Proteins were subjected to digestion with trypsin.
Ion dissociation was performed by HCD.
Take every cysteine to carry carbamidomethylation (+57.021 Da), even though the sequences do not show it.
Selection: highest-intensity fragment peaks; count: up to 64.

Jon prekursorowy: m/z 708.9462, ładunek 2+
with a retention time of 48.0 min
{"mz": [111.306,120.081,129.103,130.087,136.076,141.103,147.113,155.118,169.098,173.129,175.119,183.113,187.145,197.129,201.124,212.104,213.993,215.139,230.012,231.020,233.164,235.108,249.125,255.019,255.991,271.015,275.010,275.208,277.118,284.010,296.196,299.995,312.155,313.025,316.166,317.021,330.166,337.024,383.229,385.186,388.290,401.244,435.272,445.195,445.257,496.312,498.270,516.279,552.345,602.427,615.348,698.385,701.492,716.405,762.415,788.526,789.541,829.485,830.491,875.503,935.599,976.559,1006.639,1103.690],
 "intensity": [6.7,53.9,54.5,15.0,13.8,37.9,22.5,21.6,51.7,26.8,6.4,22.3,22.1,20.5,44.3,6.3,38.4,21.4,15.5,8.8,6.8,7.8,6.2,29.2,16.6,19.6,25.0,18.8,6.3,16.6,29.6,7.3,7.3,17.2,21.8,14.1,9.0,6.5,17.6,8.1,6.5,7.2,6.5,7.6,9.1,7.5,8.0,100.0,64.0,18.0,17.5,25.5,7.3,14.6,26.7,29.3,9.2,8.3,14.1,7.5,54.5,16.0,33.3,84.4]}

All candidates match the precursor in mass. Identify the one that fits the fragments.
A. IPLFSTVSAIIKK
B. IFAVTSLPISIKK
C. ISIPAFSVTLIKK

It's C: ISIPAFSVTLIKK.

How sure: 99%
Peaks accounted for: 120.081 is immonium F | 129.103 is y1-H2O | 130.087 is y1-NH3 | 141.103 is internal PA-CO | 147.113 is y1 | 169.098 is internal PA | 173.129 is a2 | 183.113 is b2-H2O | 187.145 is internal TL-CO | 197.129 is internal TL-H2O | 201.124 is b2 | 215.139 is internal TL | 235.108 is internal FS | 275.208 is y2 | 296.196 is b3-H2O | 316.166 is internal PAF | 388.290 is y3 | 401.244 is internal SVTL | 552.345 is y10(2+) | 602.427 is y5 | 698.385 is b7-H2O | 701.492 is y6 | 716.405 is b7 | 788.526 is y7 | 935.599 is y8 | 1006.639 is y9 | 1103.690 is y10